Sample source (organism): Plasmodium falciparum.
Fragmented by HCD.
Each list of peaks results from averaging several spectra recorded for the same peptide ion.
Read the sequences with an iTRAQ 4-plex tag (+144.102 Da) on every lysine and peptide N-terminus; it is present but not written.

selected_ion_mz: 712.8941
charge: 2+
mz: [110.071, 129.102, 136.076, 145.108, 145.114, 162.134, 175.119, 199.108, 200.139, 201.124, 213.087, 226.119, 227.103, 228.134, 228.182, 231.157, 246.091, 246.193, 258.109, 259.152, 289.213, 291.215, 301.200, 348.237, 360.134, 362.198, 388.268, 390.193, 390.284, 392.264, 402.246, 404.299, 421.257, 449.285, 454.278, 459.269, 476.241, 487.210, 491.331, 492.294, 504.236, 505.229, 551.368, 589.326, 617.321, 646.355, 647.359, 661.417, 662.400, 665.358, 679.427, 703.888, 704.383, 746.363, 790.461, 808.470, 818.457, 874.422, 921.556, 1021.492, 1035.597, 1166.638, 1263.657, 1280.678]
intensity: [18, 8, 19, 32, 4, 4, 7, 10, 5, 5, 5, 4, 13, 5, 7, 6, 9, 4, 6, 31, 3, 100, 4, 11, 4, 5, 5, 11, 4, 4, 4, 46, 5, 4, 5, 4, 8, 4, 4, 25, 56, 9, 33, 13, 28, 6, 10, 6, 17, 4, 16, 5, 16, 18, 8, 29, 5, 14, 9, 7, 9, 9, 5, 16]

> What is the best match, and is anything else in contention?
1) NMNIEQFLK - confident, 99%

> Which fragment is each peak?
ion	m/z
y1	291.215
y2	404.299
y3	551.368
y4	679.427
y5	808.470
y6	921.556
y7	1035.597
y8	1166.638
b1	259.152
b2	390.193
b3	504.236
b4	617.321
b5	746.363
b6	874.422
b7	1021.492
y4-H2O	661.417
y4-NH3	662.400
y5-H2O	790.461
b3-NH3	487.210
a1	231.157
a2	362.198
a3	476.241
a4	589.326
precursor-H2O++	703.888
precursor-NH3++	704.383
int NI-CO	200.139
int NI	228.134
int MN	246.091
int EQ	258.109
tag ion	145.108

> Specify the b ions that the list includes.
b1, b2, b3, b4, b5, b6 and b7.

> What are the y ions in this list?
y1, y2, y3, y4, y5, y6, y7 and y8.

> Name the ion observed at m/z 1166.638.
m/z 1166.638: y8, the last 8 residues (MNIEQFLK), charge 1+.